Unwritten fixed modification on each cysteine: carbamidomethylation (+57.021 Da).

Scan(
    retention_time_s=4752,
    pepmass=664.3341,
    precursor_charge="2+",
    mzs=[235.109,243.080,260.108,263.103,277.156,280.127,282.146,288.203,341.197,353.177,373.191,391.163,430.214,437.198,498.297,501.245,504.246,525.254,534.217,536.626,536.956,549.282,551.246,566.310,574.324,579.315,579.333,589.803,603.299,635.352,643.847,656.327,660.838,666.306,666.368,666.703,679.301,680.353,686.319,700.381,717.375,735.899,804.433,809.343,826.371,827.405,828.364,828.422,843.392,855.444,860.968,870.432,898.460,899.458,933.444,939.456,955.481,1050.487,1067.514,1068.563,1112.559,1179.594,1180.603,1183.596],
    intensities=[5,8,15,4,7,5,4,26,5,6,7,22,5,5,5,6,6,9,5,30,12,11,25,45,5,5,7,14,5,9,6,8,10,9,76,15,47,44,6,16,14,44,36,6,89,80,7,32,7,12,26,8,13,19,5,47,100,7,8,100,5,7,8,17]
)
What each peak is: y4 = 566.31, y5 = 680.35, y7 = 898.46, y8 = 955.48, y9 = 1068.56, b2 = 260.11, b3 = 373.19, b4 = 430.21, b5 = 501.25, y4-NH3 = 549.28, y10-NH3 = 1179.59, b2-NH3 = 243.08, y10-NH3 isotope = 1180.60
Putative peptide: MQLGAFNPFFR
Estimated confidence: 99%
PTMs: none | Formula: C63H90N16O14S | Backbone bonds with an ion: 6 of 10 | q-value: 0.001 | Observed mass: 1326.654 Da | Peptide ends: one end was not made by the enzyme

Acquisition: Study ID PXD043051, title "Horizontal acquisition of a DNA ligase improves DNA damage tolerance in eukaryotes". Source organism: Adineta vaga. Conditions of this sample: material: whole animal soluble protein extract. Proteolytic enzyme: trypsin. The spectra were recorded on timsTOF Pro.